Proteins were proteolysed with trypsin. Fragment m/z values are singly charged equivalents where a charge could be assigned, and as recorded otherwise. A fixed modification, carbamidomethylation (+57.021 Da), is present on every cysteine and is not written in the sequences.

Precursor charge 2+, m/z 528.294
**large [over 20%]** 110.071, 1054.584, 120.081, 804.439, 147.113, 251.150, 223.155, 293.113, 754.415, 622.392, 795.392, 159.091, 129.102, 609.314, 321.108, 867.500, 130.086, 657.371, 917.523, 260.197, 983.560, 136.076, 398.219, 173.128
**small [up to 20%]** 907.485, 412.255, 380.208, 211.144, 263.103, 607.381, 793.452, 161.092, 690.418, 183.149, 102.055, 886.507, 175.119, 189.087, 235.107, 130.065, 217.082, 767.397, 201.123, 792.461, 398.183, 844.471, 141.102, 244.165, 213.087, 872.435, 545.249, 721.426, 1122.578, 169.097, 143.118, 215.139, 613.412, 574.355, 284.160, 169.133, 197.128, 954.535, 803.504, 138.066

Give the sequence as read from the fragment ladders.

The 2+ precursor ion, m/z 528.294, has neutral mass 1054.573 Da.

y ions read from the C-terminal end; the starting point is water plus a proton (19.018):
y1 147.113: +128.095 = K
y2 260.197: +113.084 = L/I
y 607.381: +347.184 = residues left unassigned
y 754.415: +147.034 = M(+15.99)
y 867.500: +113.085 = L/I
y 954.535: +87.035 = S
From the final y ion to the full peptide (MH+): 101.05 = T

Putting the steps together: TSLM[Oxidation][347.184]LK. This is not a full sequence. L stands for leucine or isoleucine, which have the same mass.

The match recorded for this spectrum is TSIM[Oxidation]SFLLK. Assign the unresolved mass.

Gap 347.184 -> SFL (347.185)
Calculated mass 1054.573 Da; observed 1054.573 Da.

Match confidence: 0.98
Fragment assignments: 120.081 imm(F), 129.102 y1-H2O, 130.086 y1-NH3, 147.113 y1, 161.092 a2, 189.087 b2, 260.197 y2, 284.160 b3-H2O, 607.381 y5, 690.418 y6-CH4SO, 754.415 y6, 803.504 y7-CH4SO, 867.500 y7, 954.535 y8
Probably co-isolated: HLFPNWIK, charge 2, m/z 527.80; its peaks: 251.150 b2, 398.219 b3, 609.314 b5, 657.371 y5, 795.392 b6, 804.439 y6, 917.523 y7